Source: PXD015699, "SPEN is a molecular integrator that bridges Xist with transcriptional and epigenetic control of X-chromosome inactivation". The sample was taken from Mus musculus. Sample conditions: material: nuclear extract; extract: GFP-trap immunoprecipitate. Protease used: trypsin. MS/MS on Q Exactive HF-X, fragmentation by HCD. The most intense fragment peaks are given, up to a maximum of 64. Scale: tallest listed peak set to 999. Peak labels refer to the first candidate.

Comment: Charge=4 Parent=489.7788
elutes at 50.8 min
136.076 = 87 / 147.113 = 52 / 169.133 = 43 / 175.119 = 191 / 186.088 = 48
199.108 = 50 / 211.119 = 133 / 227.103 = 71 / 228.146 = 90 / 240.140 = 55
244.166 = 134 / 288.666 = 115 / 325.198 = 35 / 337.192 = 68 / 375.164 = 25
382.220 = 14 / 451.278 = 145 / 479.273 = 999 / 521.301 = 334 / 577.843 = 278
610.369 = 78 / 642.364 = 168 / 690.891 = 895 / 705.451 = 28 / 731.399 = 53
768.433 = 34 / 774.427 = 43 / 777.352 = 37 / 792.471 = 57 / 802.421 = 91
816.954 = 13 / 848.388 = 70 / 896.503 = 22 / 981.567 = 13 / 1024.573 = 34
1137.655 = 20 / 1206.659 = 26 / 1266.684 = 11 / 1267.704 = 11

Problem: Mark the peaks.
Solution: y1 (175.119), y6 (610.369), y10 2+ (521.301), y11 2+ (577.843), y12 2+ (642.364), y13 2+ (690.891), b2 (228.146), b3 (325.198), b5 (479.273), b5 2+ (240.140), b6 2+ (288.666), b7 2+ (337.192), b8 (802.421), y8-NH3 (896.503), y10-NH3 (1024.573), y11-NH3 (1137.655), b2-NH3 (211.119), a5 (451.278), a8 (774.427), internal-PE-CO (199.108), internal-PE (227.103)

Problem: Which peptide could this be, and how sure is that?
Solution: ARPPGPPELGAFRGPPLAR
Confidence: 99%

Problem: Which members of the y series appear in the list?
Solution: y1, y6, y10, y11, y12 and y13.

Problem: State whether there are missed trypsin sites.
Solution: The number of missed sites is 1: after R13.